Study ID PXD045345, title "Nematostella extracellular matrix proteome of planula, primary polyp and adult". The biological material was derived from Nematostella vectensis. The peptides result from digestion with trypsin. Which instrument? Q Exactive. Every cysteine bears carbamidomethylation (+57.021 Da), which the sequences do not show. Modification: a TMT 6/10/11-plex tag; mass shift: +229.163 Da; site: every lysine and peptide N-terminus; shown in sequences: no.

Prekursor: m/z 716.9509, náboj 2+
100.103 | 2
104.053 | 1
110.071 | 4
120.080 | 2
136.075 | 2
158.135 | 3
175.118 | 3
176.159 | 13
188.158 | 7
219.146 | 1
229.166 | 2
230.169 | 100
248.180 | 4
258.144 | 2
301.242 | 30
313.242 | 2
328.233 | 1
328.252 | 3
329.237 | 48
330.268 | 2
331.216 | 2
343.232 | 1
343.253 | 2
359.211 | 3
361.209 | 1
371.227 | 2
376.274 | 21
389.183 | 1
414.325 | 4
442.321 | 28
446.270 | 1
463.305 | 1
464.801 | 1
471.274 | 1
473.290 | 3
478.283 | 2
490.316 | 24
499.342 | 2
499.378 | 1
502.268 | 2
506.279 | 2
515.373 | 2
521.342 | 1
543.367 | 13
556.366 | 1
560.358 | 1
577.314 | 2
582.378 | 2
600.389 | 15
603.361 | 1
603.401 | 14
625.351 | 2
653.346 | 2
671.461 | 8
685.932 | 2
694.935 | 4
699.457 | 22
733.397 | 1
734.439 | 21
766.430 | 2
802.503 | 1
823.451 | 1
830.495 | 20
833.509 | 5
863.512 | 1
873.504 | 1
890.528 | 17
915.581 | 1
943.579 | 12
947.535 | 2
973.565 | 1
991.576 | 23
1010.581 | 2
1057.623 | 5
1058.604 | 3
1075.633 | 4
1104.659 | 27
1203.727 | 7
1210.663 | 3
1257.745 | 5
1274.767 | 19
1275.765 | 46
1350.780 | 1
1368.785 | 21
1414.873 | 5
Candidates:
1) VLTGVMINK	0.99
Molecular formula: C59[13C]8H119N13[15N]2O16S
Precursor mass error: -1.2 ppm
Observed mass: 1431.887 Da
Stretches of unproven order: none
Ion assignments: 376.27 is y1; 490.32 is y2; 603.40 is y3; 734.44 is y4; 833.51 is y5; 890.53 is y6; 991.58 is y7; 1104.66 is y8; 329.24 is b1; 442.32 is b2; 543.37 is b3; 600.39 is b4; 699.46 is b5; 830.50 is b6; 943.58 is b7; 1057.62 is b8; 473.29 is y2-NH3; 359.21 is y4-NH3++; 873.50 is y6-NH3; 973.57 is y7-H2O; 582.38 is b4-H2O; 301.24 is a1; 414.33 is a2; 515.37 is a3; 671.46 is a5; 802.50 is a6; 915.58 is a7; 258.14 is internal TGV; 371.23 is internal LTGV; 389.18 is internal TGVM; 104.05 is immonium M; 230.17 is tag ion